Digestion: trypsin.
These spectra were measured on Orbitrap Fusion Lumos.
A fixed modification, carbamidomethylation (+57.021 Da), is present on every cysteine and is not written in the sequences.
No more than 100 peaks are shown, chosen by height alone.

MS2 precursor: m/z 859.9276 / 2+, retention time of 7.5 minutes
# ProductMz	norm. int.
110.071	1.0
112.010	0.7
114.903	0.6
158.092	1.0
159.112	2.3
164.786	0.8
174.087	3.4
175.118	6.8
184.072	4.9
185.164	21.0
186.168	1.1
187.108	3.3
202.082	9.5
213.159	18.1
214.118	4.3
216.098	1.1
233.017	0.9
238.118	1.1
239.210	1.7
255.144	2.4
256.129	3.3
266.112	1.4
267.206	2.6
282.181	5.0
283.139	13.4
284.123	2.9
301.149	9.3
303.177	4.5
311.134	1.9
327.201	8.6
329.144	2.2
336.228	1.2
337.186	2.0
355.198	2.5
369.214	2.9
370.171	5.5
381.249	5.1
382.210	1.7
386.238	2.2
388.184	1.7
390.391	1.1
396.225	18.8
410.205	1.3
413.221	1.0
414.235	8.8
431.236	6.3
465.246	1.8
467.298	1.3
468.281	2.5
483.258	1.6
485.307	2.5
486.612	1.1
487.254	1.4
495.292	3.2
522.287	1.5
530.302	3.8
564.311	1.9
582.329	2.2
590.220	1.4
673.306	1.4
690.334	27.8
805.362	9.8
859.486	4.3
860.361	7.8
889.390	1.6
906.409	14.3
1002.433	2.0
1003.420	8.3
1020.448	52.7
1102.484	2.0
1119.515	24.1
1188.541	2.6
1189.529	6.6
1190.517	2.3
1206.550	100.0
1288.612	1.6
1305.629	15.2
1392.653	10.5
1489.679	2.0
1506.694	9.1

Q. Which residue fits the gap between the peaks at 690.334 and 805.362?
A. The residue mass of aspartate (D) is 115.027, which matches the gap of 115.028.

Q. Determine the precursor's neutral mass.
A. 1717.841 Da [(m/z − 1.00728) × 2].

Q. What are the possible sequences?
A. LVNSVSVNTDCVQQR - secure

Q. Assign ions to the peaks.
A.
y10	1206.550
y8	1020.448
y5	690.334
y9	1119.515
a2	185.164
b4-H2O	396.225
b2	213.159
y11	1305.629
y7	906.409
internal VNS-H2O	283.139
y12	1392.653
y6	805.362
internal NS	202.082
internal VNS	301.149
y13	1506.694
b4	414.235
b3	327.201
y8-NH3	1003.420
y1	175.118
y3	431.236
internal NS-H2O	184.072
y2	303.177
internal VN	214.118
y4	530.302
internal NS-CO	174.087
internal SV	187.108
b5-H2O	495.292
y10-H2O	1188.541
internal SV-CO	159.112
b6-H2O	582.329
a4	386.238
y13-NH3	1489.679
y9-NH3	1102.484
y8-H2O	1002.433
internal NSVS	388.184
y7-NH3	889.390
b12	1288.612
y5-NH3	673.306
internal NT	216.098
a2 M+1	186.168
y1-NH3	158.092